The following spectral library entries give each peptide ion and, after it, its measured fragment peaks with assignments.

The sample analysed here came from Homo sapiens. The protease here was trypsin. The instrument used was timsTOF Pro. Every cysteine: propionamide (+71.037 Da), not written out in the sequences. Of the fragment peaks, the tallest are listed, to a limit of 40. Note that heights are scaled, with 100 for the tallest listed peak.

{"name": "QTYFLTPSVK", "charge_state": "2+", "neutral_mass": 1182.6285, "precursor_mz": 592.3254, "peak_mz": [246.182, 251.152, 266.149, 283.147, 315.204, 330.139, 330.152, 333.213, 358.140, 375.169, 409.221, 412.260, 430.269, 478.275, 487.288, 518.777, 522.233, 523.232, 531.315, 537.725, 549.315, 574.309, 583.319, 584.311, 584.332, 585.949, 601.332, 626.387, 627.356, 637.332, 644.400, 645.426, 777.428, 791.464, 935.494, 954.527, 955.535, 959.492, 1048.577, 1055.566], "i": [8, 10, 8, 7, 8, 7, 8, 22, 22, 13, 13, 8, 100, 8, 11, 8, 8, 13, 79, 8, 30, 30, 39, 31, 11, 7, 11, 16, 7, 10, 82, 7, 14, 86, 72, 37, 38, 11, 28, 12], "ion": ["y2", "", "", "", "y3-H2O", "", "", "y3", "", "b3-H2O", "", "y4-H2O", "y4", "", "", "", "b4-H2O", "", "y5", "", "", "", "precursor-H2O++", "", "", "", "", "y6-H2O", "", "", "y6", "", "", "y7", "", "y8", "y8 isotope", "", "", "y9"]}
Match confidence: 99%

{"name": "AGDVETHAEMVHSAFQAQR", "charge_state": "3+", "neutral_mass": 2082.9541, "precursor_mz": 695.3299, "peak_mz": [244.097, 315.167, 464.238, 472.197, 472.741, 502.276, 507.222, 568.239, 608.963, 614.297, 614.634, 625.287, 639.284, 647.299, 649.342, 652.639, 653.317, 671.647, 673.790, 682.806, 687.832, 689.327, 718.316, 718.814, 720.383, 721.370, 756.365, 806.888, 807.407, 810.411, 871.408, 891.912, 910.389, 921.446, 944.469, 979.465, 1007.457, 1041.433, 1042.435, 1140.499], "i": [7, 10, 7, 6, 15, 9, 7, 5, 6, 8, 13, 5, 10, 6, 28, 5, 7, 5, 5, 6, 9, 27, 5, 8, 37, 10, 19, 19, 100, 6, 13, 6, 15, 8, 18, 5, 5, 6, 9, 23], "ion": ["b3", "", "", "b5", "y8++", "y4", "", "", "", "y16+++", "y16+++ isotope", "", "b12++", "", "y5", "y17+++", "", "y18+++", "b13-H2O++", "b13++", "y12++", "precursor-H2O+++", "b14++", "b14++ isotope", "y6", "", "y13++", "y14++", "y7", "", "y15++", "", "b9", "", "y8", "", "", "b10", "", "b11"]}
Match confidence: 99%

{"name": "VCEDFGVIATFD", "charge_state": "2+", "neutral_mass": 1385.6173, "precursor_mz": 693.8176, "peak_mz": [221.129, 281.115, 302.154, 341.111, 358.135, 382.159, 403.170, 419.123, 419.194, 435.185, 467.718, 467.732, 538.290, 544.763, 546.189, 548.232, 548.272, 572.240, 604.796, 617.261, 629.236, 637.268, 648.317, 665.267, 705.365, 716.325, 722.285, 772.393, 772.413, 793.356, 803.337, 804.413, 821.348, 835.359, 919.471, 934.432, 936.433, 1005.472, 1088.509, 1146.586], "i": [25, 41, 13, 7, 17, 10, 8, 16, 27, 8, 10, 11, 8, 11, 7, 9, 17, 9, 8, 8, 7, 11, 7, 8, 8, 7, 56, 14, 11, 18, 17, 9, 100, 8, 88, 10, 9, 10, 14, 28], "ion": ["", "y2", "", "", "", "y3", "b3", "int. CED", "int. DFGV", "y4-H2O", "", "", "", "", "", "", "y5-H2O", "", "", "", "", "a5", "", "b5", "", "", "b6", "", "", "a7", "b7-H2O", "", "b7", "", "", "b8", "", "b9", "b10-H2O", ""]}
Match confidence: 99%

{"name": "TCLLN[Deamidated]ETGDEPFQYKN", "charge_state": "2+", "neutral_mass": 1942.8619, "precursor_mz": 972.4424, "peak_mz": [261.157, 276.103, 284.160, 292.167, 389.185, 424.220, 425.211, 474.277, 502.272, 542.294, 552.279, 553.266, 617.297, 664.343, 718.345, 746.342, 778.349, 796.398, 834.895, 835.391, 846.396, 847.385, 925.437, 926.445, 955.429, 963.937, 975.472, 1006.480, 1019.438, 1097.485, 1098.489, 1148.477, 1198.533, 1199.534, 1327.585, 1328.571, 1329.564, 1442.599, 1555.678, 1668.765], "i": [12, 38, 64, 12, 81, 33, 26, 17, 93, 12, 16, 19, 14, 18, 22, 37, 20, 100, 12, 15, 12, 24, 19, 20, 13, 30, 32, 19, 13, 28, 30, 39, 31, 54, 12, 12, 12, 70, 29, 11], "ion": ["y2", "b2", "", "int. YK", "b3", "y3", "", "a4", "b4", "", "y4", "", "b5", "int. PFQYK", "a6", "b6", "y13++", "y6", "y14++", "y14++ isotope", "", "b7", "y7", "y7 isotope", "", "precursor-NH3++", "", "", "b9", "y9", "y9 isotope", "b10", "y10", "", "y11", "", "", "y12", "y13", "y14"]}
Match confidence: 99%

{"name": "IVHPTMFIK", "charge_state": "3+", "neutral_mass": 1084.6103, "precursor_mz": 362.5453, "peak_mz": [237.133, 238.140, 261.200, 263.119, 288.203, 291.119, 293.672, 300.146, 312.136, 330.151, 346.185, 350.224, 380.165, 389.147, 402.223, 405.196, 407.268, 417.224, 428.235, 437.237, 449.225, 451.221, 459.209, 463.237, 477.219, 530.310, 538.307, 562.308, 572.294, 586.284, 590.303, 590.314, 596.310, 607.331, 614.278, 639.348, 681.350, 714.355, 718.393, 736.405], "i": [21, 19, 11, 13, 16, 14, 14, 11, 18, 82, 10, 21, 18, 9, 10, 16, 22, 11, 12, 14, 90, 9, 18, 10, 66, 20, 17, 11, 12, 12, 13, 14, 13, 12, 11, 10, 14, 16, 13, 100], "ion": ["", "", "", "", "", "", "", "", "int. PTM-H2O", "int. PTM", "", "b3", "int. TMF", "", "", "", "y3", "", "y7-H2O++", "y7++", "", "", "", "", "int. PTMF", "b5-H2O", "y4", "", "", "", "int. PTMFI", "", "", "", "", "y5", "", "", "y6-H2O", "y6"]}
Match confidence: 99%